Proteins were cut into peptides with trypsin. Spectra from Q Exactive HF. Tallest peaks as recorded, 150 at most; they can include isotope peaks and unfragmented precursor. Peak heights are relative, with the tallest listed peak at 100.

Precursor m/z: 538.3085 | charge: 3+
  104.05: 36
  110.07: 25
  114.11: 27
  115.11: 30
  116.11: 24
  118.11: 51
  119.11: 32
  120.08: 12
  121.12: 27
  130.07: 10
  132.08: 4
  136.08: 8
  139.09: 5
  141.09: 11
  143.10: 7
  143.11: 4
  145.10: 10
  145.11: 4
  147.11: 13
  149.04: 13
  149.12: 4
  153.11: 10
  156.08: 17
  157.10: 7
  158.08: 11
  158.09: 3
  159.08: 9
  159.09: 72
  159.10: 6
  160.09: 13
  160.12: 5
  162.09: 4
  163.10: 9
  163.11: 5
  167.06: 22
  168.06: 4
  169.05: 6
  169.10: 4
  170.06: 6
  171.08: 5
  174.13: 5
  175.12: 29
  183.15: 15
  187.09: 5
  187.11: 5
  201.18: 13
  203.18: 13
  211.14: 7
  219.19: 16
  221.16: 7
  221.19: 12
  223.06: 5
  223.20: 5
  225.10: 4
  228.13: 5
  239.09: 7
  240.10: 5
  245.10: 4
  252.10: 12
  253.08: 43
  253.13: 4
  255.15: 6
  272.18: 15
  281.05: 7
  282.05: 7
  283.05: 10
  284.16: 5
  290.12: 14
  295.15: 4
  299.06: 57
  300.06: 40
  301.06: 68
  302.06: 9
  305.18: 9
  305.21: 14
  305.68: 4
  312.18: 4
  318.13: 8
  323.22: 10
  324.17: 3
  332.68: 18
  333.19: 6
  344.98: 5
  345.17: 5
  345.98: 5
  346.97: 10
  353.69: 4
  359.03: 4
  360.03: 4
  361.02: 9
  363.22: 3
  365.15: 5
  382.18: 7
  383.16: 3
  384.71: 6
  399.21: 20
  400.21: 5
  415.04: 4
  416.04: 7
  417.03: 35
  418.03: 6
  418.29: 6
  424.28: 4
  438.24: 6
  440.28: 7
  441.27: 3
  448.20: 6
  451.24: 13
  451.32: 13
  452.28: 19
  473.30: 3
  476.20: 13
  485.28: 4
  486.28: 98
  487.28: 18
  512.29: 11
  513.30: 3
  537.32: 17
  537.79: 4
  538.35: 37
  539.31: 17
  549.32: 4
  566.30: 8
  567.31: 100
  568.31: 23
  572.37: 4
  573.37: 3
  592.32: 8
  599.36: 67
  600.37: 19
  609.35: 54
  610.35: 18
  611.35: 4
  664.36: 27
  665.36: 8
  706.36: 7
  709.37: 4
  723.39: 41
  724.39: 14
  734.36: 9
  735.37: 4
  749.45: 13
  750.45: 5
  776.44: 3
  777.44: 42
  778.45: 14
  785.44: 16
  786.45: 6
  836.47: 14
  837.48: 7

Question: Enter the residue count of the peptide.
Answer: 11 residues long.

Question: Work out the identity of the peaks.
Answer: 110.07 (imm. H) | 114.11 (reporter ion) | 115.11 (reporter ion) | 116.11 (reporter ion) | 118.11 (reporter ion) | 119.11 (reporter ion) | 121.12 (reporter ion) | 158.09 (y1-NH3) | 175.12 (y1) | 295.15 (y2-NH3) | 305.18 (y5 2+) | 305.21 (whole tag) | 305.68 (y5 2+ isotope) | 312.18 (y2) | 353.69 (y6-NH3 2+) | 382.18 (y3-NH3) | 399.21 (y3) | 400.21 (y3 isotope) | 424.28 (a1) | 452.28 (b1) | 512.29 (y4) | 513.30 (y4 isotope) | 567.31 (b2) | 568.31 (b2 isotope) | 592.32 (y5-NH3) | 609.35 (y5) | 610.35 (y5 isotope) | 611.35 (y5 2nd isotope) | 664.36 (b3) | 665.36 (b3 isotope) | 706.36 (y6-NH3) | 723.39 (y6) | 724.39 (y6 isotope) | 749.45 (a4) | 750.45 (a4 isotope) | 777.44 (b4) | 778.45 (b4 isotope) | 836.47 (y7) | 837.48 (y7 isotope)

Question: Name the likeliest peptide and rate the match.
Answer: (itraq8)-FDPLINPISHR
Est. probability: 99%
Could also be: none close

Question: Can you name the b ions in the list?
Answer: b1, b2, b3 and b4.

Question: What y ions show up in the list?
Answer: y1, y2, y3, y4, y5, y6 and y7.

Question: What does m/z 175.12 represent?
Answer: Peak m/z 175.12 -> y1: the last residue (R), charge 1+.

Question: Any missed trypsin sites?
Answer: No site was missed.